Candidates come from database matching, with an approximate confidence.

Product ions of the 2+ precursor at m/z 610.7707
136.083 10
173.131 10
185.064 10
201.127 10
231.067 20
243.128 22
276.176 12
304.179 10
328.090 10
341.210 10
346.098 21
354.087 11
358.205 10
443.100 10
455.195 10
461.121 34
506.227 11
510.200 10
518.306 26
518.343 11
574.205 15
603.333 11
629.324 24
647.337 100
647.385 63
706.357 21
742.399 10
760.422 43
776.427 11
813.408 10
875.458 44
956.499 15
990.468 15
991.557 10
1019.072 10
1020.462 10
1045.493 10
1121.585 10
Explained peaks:
ion	m/z
y4	518.31
y5	647.34
y6	760.42
y7	875.46
y8	990.47
b2	231.07
b3	346.10
b4	461.12
b5	574.21
y5-H2O	629.32
y6-H2O	742.40
b3-H2O	328.09
b4-H2O	443.10
Top hit: DDDDIETLER
Probability correct: 99%
Other candidates: none found
PTMs: none
Monoisotopic mass: 1219.5204 Da
Matched intensity: 53%
Cleavages seen: 5 of 9
Neutral mass: 1219.527 Da
Stretches of unproven order: T7-R10

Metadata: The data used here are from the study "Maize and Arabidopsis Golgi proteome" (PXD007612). The study covers Arabidopsis thaliana and Zea mays. Sucrose-gradient flotation centrifugation of membranes, optional free-flow electrophoresis fractionation, acetone precipitation, overnight trypsin digestion; nanoLC on C18 ChromXP trap and analytical columns (120 min) coupled to a TripleTOF 5600 plus. Proteolysis was carried out with trypsin. Which instrument? TripleTOF 5600.